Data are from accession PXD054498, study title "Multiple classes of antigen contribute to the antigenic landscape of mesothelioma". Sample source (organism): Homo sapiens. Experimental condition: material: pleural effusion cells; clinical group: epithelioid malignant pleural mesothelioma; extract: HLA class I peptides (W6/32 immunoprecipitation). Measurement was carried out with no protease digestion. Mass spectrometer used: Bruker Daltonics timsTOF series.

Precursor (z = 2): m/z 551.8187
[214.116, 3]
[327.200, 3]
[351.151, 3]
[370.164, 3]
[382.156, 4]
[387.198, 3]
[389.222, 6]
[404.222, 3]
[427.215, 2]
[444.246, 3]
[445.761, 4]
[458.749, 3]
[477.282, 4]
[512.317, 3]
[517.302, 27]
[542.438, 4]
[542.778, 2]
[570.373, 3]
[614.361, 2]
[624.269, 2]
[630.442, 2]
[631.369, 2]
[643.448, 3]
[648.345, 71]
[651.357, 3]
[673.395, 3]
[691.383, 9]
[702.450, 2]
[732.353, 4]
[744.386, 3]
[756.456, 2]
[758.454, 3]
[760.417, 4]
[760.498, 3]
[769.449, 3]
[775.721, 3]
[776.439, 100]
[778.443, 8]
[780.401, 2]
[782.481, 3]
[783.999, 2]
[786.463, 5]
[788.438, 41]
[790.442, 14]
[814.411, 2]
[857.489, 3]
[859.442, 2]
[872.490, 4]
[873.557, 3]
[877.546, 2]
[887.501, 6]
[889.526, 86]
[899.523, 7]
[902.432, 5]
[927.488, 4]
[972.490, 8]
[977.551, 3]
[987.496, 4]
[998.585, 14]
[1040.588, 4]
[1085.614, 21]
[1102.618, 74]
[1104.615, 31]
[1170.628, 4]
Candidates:
  NVIKMIQTR: 0.99
Modified residues: none | Chemical formula: C47H87N15O13S | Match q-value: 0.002 | From protein: Antiviral innate immune response receptor RIG-I (RIGI, O95786) | Species: Homo sapiens
Fragment ions: 214.116 is b2 | 327.200 is b3 | 387.198 is y3-17 | 404.222 is y3 | 517.302 is y4 | 648.345 is y5 | 776.439 is y6 | 872.490 is y7-17 | 889.526 is y7 | 1102.618 is prec